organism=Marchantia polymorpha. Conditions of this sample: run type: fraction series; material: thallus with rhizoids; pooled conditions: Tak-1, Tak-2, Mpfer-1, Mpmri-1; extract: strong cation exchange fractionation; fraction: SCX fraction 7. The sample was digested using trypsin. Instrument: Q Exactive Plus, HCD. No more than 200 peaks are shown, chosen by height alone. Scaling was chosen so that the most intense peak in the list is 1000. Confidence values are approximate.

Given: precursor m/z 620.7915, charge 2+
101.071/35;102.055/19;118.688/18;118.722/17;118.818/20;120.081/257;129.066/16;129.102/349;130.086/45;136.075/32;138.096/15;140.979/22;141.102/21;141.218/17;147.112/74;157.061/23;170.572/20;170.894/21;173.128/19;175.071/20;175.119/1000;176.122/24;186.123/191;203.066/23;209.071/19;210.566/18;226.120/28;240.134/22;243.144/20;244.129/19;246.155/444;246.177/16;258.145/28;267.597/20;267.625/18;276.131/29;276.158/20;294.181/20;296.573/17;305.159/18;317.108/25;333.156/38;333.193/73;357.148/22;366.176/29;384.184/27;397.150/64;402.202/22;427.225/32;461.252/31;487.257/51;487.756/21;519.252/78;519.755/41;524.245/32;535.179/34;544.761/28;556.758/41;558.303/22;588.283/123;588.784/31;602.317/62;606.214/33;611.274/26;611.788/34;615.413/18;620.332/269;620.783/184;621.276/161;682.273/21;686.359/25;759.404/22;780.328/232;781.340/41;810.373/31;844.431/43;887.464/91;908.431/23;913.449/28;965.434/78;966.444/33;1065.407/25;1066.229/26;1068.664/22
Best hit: GAFGKPQGTC[+47.9847]AR
How sure: 90%
Elemental formula: C50H81N17O18S
Calculated monoisotopic mass: 1239.5666 Da
Mass error: +1.5 ppm
Matched intensity: 53%
Backbone bonds with an ion: 9 of 11
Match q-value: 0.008
Order not shown by the fragments: G1-A2, G8-T9
Fragment assignments:
175.119: y1+
246.155: y2+
397.150: y3+
780.328: y7+
908.431: y8+
965.434: y9+
556.758: y10++
129.066: b2+
276.131: b3+
333.156: b4+
461.252: b5+
558.303: b6+
686.359: b7+
844.431: b9+
101.071: a2+
305.159: a4+
611.788: parent-H2O++
186.123: internal GK
226.120: internal PQ
333.193: internal FGK
384.184: internal PQGT
535.179: internal PQGTC[+47.9847]
606.214: internal PQGTC[+47.9847]A
120.081: F immonium
176.122: y1+ isotope
966.444: y9+ isotope